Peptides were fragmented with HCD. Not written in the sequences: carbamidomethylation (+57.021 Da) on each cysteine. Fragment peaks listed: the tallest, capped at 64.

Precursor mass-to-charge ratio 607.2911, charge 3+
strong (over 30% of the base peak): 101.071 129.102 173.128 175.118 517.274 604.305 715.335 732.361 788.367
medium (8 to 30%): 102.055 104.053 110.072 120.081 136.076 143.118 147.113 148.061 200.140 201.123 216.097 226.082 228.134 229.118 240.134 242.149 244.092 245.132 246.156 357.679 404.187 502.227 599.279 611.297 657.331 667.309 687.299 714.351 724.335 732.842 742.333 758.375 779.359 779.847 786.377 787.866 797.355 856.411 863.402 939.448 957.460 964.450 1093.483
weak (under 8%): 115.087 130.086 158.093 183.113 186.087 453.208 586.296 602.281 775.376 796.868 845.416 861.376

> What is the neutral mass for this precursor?
The expression (m/z − 1.00728) × 3 evaluates to 1818.851 Da.

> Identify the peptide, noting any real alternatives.
GGIQNEKETMQSLNDR - high

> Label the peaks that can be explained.
ion	m/z
Imm-Q	101.071
Imm-E	102.055
Imm-M	104.053
y1-NH3	158.093
internal SL-CO	173.128
y1	175.118
internal SL-H2O	183.113
a3	200.140
internal SL	201.123
internal QS	216.097
internal NE-H2O	226.082
b3	228.134
internal IQ	242.149
internal NE	244.092
y6-H2O(2+)	357.679
y3	404.187
b5-NH3	453.208
y4	517.274
y5-H2O	586.296
b6	599.279
y5	604.305
y10(2+)	611.297
y11-NH3(2+)	667.309
y6-H2O	714.351
y6-NH3	715.335
y6	732.361
y12(2+)	732.842
y13-H2O(2+)	787.866
y13(2+)	796.868
b8	856.411
y7	863.402
b9-H2O	939.448
b9	957.460
y8	964.450
y9	1093.483

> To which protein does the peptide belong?
Keratin, type I cytoskeletal 18 (KRT18, P05783), residues 75 to 90.

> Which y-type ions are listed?
y1, y3, y4, y5, y6, y7, y8, y9, y10, y12 and y13.